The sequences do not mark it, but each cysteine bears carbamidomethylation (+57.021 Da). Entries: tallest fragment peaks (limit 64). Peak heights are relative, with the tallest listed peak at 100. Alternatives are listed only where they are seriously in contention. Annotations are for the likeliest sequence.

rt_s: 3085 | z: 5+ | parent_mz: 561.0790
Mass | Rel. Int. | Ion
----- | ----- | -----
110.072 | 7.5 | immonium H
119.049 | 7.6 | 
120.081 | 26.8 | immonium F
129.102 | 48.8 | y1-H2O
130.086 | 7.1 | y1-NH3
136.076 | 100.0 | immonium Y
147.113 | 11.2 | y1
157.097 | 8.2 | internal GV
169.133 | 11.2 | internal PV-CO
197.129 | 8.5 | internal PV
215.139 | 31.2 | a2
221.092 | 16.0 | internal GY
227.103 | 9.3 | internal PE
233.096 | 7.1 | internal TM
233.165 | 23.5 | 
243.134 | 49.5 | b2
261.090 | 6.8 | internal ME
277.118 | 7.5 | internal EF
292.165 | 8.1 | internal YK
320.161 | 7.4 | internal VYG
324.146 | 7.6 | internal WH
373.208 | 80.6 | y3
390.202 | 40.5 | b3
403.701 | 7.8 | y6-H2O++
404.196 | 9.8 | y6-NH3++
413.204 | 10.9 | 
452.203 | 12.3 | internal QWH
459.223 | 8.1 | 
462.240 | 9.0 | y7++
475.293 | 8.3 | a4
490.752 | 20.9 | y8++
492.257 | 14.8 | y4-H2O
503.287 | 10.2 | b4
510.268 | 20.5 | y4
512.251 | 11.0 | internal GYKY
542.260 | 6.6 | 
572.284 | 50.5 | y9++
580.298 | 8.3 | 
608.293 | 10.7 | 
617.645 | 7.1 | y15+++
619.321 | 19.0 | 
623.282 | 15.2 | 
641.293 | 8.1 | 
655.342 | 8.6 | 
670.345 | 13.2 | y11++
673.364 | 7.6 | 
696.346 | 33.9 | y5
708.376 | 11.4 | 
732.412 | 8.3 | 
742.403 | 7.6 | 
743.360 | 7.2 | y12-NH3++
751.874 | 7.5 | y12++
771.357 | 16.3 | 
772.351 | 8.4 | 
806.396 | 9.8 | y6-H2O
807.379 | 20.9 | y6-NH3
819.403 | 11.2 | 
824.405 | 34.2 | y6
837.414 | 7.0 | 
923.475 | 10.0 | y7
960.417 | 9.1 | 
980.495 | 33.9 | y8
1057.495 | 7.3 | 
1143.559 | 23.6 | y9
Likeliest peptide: IEFISTMEGYKYPVYGVQWHPEK (confident)
Monoisotopic mass: 2800.3571 Da; Explained intensity: 80%; Organism: Homo sapiens; Measured neutral mass: 2800.359 Da; Order taken from the database: I1-E2, S5-E8, G9-K11, P13-V14, P21-E22

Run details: The biological source of the sample is Homo sapiens. enzyme=trypsin. MS/MS fragmentation: HCD.